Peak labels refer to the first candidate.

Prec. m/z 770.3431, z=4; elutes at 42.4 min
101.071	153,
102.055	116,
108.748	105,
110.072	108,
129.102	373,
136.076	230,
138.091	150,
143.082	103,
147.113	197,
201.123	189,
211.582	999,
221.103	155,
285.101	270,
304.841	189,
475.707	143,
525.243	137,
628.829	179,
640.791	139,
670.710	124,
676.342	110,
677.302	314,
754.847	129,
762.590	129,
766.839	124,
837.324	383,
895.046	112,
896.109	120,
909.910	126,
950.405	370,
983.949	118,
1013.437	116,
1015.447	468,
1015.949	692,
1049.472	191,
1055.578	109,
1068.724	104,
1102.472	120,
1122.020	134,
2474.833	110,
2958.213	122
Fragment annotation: y1 +K 147.113; y9 1102.472; y17(2+) 1015.447; y17(3+) 677.302; b2 +M[Oxidation]H 285.101; b6 837.324; b7 +I 950.405; b7(2+) 475.707; b8 +V 1049.472; b8(2+) 525.243; y1-H2O 129.102; b2-CH4SO 221.103; imm. E 102.055; imm. H 110.072; imm. Y 136.076; y17(2+) isotope 1015.949
Sequence: M[Oxidation]HPYYEIVPDESIKEEGESDKEYM[Oxidation]K - probable
Modified residues: oxidation on M1 and oxidation on M24
Calculated mass: 3077.3522 Da
Mass error: -2.9 ppm
Backbone bonds with an ion: 6 of 24
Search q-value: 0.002
Protein's organism: Bacillus subtilis
Precursor neutral mass: 3077.343 Da

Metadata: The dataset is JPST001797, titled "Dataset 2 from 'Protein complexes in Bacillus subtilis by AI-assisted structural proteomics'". Sample origin: Bacillus subtilis subsp. subtilis str. 168. The sample: strain: 168; material: cell debris (insoluble fraction); treatment: in-cell crosslinking with DSSO; fraction: SCX 17-21. Digestion enzyme: trypsin. Mass spectrometer: Q Exactive HF.